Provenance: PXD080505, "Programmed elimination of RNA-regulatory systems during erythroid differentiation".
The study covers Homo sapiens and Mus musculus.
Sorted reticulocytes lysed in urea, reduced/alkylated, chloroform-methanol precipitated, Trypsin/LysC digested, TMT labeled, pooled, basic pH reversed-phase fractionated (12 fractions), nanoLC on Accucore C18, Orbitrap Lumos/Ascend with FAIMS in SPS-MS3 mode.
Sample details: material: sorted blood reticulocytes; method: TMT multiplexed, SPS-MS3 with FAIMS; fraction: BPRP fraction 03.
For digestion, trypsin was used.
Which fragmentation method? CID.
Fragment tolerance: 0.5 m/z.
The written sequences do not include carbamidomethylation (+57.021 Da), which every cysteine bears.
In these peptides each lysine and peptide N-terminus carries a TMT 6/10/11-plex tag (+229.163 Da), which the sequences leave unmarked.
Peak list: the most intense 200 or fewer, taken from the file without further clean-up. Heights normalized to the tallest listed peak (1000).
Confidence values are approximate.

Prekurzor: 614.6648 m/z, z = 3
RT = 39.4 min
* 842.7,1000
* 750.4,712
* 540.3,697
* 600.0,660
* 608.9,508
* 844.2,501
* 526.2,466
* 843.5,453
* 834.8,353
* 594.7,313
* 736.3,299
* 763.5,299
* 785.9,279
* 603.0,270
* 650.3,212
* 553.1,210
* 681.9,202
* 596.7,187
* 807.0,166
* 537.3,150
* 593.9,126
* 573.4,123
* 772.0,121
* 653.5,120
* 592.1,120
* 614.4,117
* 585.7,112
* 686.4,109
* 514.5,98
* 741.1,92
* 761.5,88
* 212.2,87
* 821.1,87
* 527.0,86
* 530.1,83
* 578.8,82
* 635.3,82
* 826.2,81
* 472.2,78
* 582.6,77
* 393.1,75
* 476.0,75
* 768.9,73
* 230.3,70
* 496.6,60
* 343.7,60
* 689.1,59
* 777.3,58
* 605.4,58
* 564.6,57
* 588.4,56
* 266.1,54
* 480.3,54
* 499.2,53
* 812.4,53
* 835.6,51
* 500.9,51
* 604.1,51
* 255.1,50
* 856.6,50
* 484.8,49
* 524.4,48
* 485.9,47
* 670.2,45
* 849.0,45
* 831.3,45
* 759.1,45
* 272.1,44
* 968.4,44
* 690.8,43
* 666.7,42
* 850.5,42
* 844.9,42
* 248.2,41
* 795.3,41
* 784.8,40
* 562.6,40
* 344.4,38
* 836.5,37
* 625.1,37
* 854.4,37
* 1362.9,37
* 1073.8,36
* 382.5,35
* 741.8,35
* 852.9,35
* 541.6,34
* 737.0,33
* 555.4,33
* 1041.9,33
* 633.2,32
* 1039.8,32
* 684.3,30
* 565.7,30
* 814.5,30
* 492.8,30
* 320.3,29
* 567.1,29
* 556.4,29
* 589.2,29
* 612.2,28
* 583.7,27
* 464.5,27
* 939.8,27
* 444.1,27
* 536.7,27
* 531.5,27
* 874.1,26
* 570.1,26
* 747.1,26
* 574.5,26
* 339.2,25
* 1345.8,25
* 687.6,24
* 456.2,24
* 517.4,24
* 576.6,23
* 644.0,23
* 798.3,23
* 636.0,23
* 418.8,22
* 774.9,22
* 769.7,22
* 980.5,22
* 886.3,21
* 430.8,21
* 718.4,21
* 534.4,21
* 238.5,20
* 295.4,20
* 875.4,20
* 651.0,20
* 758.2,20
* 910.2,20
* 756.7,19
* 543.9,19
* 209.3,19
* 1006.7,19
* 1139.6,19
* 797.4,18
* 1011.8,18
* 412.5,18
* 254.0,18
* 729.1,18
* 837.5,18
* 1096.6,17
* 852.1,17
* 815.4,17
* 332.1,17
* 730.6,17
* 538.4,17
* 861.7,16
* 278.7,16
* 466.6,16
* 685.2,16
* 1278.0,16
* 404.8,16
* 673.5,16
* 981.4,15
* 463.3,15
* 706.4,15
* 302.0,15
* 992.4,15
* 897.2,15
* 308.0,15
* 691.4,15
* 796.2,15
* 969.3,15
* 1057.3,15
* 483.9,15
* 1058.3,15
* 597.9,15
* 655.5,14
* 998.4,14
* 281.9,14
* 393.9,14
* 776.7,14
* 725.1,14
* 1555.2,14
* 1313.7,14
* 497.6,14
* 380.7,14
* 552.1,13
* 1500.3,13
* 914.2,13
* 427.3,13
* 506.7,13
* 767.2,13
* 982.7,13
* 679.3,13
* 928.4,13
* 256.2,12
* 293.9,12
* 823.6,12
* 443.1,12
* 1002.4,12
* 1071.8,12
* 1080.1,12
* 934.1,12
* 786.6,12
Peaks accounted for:
y2	272.1
y4	480.3
y5	537.3
y6	650.3
y7	763.5
y10^2+	578.8
y11^2+	635.3
b2	472.2
b3	573.4
b4	686.4
b5	814.5
b7^2+	540.3
b8^2+	596.7
b9^2+	653.5
b10^2+	681.9
b12^2+	785.9
b13^2+	834.8
b11^2+ or y13^2+	750.4
p-H2O^3+	608.9
y5 13C	538.4
b3 13C	574.5
b4 13C	687.6
b5 13C	815.4
Possible peptides: {"NQTLQNEILGHAPR with a sodium ion in place of a proton (+21.982 Da) (unlocalised)": "90%"}
Organism: Mus musculus | Observed mass: 1840.973 Da